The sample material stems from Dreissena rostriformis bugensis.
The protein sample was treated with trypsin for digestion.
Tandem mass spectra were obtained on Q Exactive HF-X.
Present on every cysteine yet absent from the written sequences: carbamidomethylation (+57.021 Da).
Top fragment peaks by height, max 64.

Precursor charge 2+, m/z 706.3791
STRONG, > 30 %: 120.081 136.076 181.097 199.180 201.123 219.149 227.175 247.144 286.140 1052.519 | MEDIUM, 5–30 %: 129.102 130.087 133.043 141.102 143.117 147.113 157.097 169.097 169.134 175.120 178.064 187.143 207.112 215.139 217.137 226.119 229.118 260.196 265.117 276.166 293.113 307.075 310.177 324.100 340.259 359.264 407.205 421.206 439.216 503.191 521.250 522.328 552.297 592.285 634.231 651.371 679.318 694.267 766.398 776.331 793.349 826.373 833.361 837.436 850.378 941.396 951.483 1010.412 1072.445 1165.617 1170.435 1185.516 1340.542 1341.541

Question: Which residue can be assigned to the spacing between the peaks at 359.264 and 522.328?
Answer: Gap: 163.064 | Match: tyrosine (Y) | Residue mass: 163.063

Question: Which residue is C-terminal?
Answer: K, lysine.

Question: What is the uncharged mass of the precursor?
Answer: 1410.744 Da, from (m/z − 1.00728) × 2.

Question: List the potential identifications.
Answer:
1) FVITNADEYVLK, 99%

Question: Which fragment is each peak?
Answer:
147.113	y1
260.196	y2
359.264	y3
522.328	y4
651.371	y5
766.398	y6
837.436	y7
951.483	y8
1052.519	y9
1165.617	y10
247.144	b2
129.102	y1-H2O
130.087	y1-NH3
219.149	a2
120.081	immonium F
136.076	immonium Y
Probable co-eluting peptide: DLGVEYVGLCCGNSANMTR (3+), giving y1 175.120, b2 229.118, y2 276.166, b3 286.140, y3 407.205, y4 521.250, y5 592.285, y6 679.318, y8 850.378, y9 1010.412, y12 1340.542